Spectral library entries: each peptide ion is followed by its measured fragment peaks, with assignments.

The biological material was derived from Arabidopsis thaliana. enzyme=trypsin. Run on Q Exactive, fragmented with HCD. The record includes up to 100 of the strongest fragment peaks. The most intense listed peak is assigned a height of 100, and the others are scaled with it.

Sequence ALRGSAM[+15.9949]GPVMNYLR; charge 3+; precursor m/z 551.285
115.021 = 10, 118.998 = 3
120.081 = 7, 123.988 = 4
127.087 = 4, 129.102 = 14
134.993 = 33, 136.075 = 10 imm Y
144.048 = 4, 147.113 = 8
149.009 = 8, 153.004 = 9
155.081 = 7, 160.043 = 22
166.965 = 9, 168.977 = 5
169.043 = 4, 169.133 = 12
171.149 = 7, 175.119 = 13 y1
176.020 = 23, 178.053 = 71
180.049 = 7, 182.165 = 39
185.164 = 3, 188.037 = 4
192.015 = 5, 194.030 = 12
197.128 = 8, 199.144 = 4
210.005 = 5, 210.025 = 100
212.022 = 4, 212.041 = 35
217.100 = 3, 220.926 = 11
226.155 = 4, 237.006 = 4
241.997 = 12, 242.197 = 29
262.056 = 9, 265.959 = 4
269.088 = 31, 269.135 = 6
288.202 = 5 y2, 292.103 = 4
294.028 = 4, 305.086 = 19
306.096 = 3, 308.061 = 7
319.102 = 6, 320.008 = 3
320.182 = 11, 322.202 = 3
325.187 = 4, 334.695 = 7
348.692 = 8, 349.897 = 3
354.013 = 3, 380.693 = 6 b8^2
383.220 = 4, 397.220 = 6
429.221 = 5 b9^2, 446.744 = 3 y7^2
451.265 = 4 y3, 457.226 = 3
482.080 = 4, 528.324 = 7 a6
529.950 = 3 prec-64^3, 533.003 = 5
533.083 = 4, 535.284 = 5
541.823 = 4, 542.311 = 3
548.277 = 3 y4-17, 556.319 = 20 b6
565.310 = 22 y4, 595.608 = 3
611.361 = 8, 622.376 = 3
639.351 = 6 b7-64, 648.374 = 3
661.378 = 4, 668.385 = 4
696.350 = 59 y5, 703.353 = 9 b7
705.368 = 3, 718.014 = 3
732.383 = 6 a8, 738.421 = 7
742.090 = 3, 760.375 = 27 b8
795.414 = 19 y6, 803.419 = 8
875.485 = 4, 892.466 = 19 y7
902.494 = 11, 949.490 = 15 y8
956.503 = 3 b10, 972.543 = 7
Conf.: 0.99

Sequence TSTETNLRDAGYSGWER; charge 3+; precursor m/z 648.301
136.076 = 27 imm Y, 140.070 = 2
143.081 = 9, 145.060 = 2 SG internal
147.112 = 5, 159.092 = 5 imm W
161.092 = 25 a2, 171.076 = 12 b2-18
175.119 = 13 y1, 178.053 = 7
185.092 = 2, 189.087 = 15 b2
202.068 = 2, 203.102 = 6 TE-28 internal
210.025 = 9, 213.087 = 4 TE-18 internal
216.098 = 2 TN internal, 216.400 = 2
225.098 = 2, 226.119 = 5
227.101 = 2, 228.096 = 2
231.061 = 2, 231.097 = 6 TE internal
244.129 = 4, 245.113 = 2
247.074 = 3, 251.101 = 5 YS internal
253.092 = 9, 254.113 = 6
262.139 = 15 a3, 262.244 = 2
270.109 = 2, 271.104 = 3
272.123 = 7 b3-18, 292.164 = 4
298.076 = 2, 304.160 = 3 y2
344.149 = 3, 355.727 = 2
359.154 = 3, 368.119 = 4
377.167 = 5, 383.156 = 3
394.373 = 2, 401.163 = 3 b4-18
407.191 = 2, 431.753 = 2
444.196 = 3, 449.692 = 3
473.211 = 3 y3-17, 474.188 = 3
482.214 = 3, 490.245 = 4 y3
492.188 = 5, 496.220 = 3
547.260 = 11 y4, 579.605 = 6
579.933 = 3, 589.212 = 3
596.233 = 3, 598.772 = 8 y10^2
607.214 = 12, 616.275 = 3 y5-18
634.294 = 23 y5, 637.249 = 4
655.312 = 9 b12^2, 659.285 = 3
660.279 = 3, 703.814 = 3 y12-17^2
712.336 = 15 y12^2, 716.293 = 3
747.308 = 5, 753.858 = 8 y13-18^2
754.346 = 6 y13-17^2, 762.861 = 71 y13^2
797.359 = 5 y6, 818.376 = 11 y14-18^2
827.383 = 35 y14^2, 830.408 = 5
840.401 = 3, 847.371 = 3
854.375 = 16 y7, 855.893 = 7
856.391 = 10, 868.900 = 8 y15-18^2
869.405 = 10 y15-17^2, 877.907 = 100 y15^2
883.384 = 3, 898.374 = 4
901.434 = 3, 903.409 = 9
912.419 = 6 y16-18^2, 921.423 = 30 y16^2
925.421 = 14 y8, 940.439 = 4
1013.424 = 3, 1022.435 = 4 y9-18
1040.441 = 14 y9, 1876.295 = 3
Conf.: 0.99